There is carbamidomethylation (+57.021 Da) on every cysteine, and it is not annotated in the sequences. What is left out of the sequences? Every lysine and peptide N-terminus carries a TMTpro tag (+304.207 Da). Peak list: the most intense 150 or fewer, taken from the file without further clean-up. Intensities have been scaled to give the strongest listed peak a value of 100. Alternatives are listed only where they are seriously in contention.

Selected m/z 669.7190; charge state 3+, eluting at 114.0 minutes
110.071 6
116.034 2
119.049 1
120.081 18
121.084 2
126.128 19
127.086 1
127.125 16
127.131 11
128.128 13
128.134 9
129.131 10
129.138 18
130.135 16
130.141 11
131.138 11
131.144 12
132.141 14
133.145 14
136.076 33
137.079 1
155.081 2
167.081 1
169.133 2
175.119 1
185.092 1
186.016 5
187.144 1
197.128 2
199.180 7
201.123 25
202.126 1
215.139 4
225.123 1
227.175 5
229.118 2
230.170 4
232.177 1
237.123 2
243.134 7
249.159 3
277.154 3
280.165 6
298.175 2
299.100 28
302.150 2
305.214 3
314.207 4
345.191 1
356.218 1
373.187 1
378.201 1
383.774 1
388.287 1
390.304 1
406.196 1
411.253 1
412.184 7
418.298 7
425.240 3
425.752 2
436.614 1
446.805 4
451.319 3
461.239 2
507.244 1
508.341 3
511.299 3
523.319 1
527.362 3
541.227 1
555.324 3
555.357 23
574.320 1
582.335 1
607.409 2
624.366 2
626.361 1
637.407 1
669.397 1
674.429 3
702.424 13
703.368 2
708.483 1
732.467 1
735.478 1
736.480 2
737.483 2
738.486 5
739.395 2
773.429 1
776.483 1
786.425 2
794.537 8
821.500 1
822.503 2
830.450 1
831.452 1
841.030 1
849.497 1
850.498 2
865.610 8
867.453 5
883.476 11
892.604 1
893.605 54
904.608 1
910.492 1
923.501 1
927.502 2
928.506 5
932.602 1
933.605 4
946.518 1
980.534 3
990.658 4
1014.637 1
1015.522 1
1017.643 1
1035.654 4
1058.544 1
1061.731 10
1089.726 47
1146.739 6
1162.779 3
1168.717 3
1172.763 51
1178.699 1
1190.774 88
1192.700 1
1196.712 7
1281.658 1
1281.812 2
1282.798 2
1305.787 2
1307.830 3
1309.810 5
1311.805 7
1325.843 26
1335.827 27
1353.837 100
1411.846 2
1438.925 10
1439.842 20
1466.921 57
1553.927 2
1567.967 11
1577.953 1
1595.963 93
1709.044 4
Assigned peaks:
186.016 → y1 +S(ph)
299.100 → y2 +L
412.184 → y3 +L
541.227 → y4 +E
794.537 → b2 +GK
893.605 → b3 +V
990.658 → b4 +P
1089.726 → b5 +V
1190.774 → b6 +T
1353.837 → b7 +Y
1466.921 → b8 +L
1595.963 → b9 +E
1709.044 → b10 +L
201.123 → y2-H3PO4
314.207 → y3-H3PO4
1172.763 → b6-H2O
1335.827 → b7-H2O
1577.953 → b9-H2O
865.610 → a3
1061.731 → a5
1162.779 → a6
1325.843 → a7
1438.925 → a8
1567.967 → a9
169.133 → int. VP-CO
197.128 → int. VP
199.180 → int. LL-CO
215.139 → int. LE-CO
225.123 → int. LE-H2O
227.175 → int. LL
243.134 → int. LE
249.159 → int. YL-CO
277.154 → int. YL
280.165 → int. PVT-H2O
298.175 → int. PVT
356.218 → int. LEL
378.201 → int. TYL
406.196 → int. YLE
461.239 → int. PVTY
507.244 → int. TYLE
574.320 → int. PVTYL
703.368 → int. PVTYLE
136.076 → imm(Y)
305.214 → whole tag
126.128 → reporter
127.125 → reporter
127.131 → reporter
128.128 → reporter
128.134 → reporter
129.131 → reporter
129.138 → reporter
130.135 → reporter
130.141 → reporter
131.138 → reporter
131.144 → reporter
132.141 → reporter
133.145 → reporter
137.079 → imm(Y)+i
202.126 → y2-H3PO4+i
Shortlist:
  GKVPVTYLELLS(ph)	very high
Molecular formula: C78[13C]14H154N15[15N]4O27P | Monoisotopic mass: 2006.1350 Da | Error: +0.1 ppm | Intensity explained: 78% | Taxon: Rattus norvegicus

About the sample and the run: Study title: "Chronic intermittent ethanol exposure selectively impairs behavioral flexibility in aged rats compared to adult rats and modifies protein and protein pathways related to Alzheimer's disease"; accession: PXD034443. Source organism: Rattus norvegicus. Experimental condition: material: hippocampus; time: young adult (8 weeks old at start); extract: phosphopeptide enrichment; tmt mix: ethanol gavage and water gavage rats; fraction: 3. Digestion was done with trypsin. For these measurements the instrument was Q Exactive HF.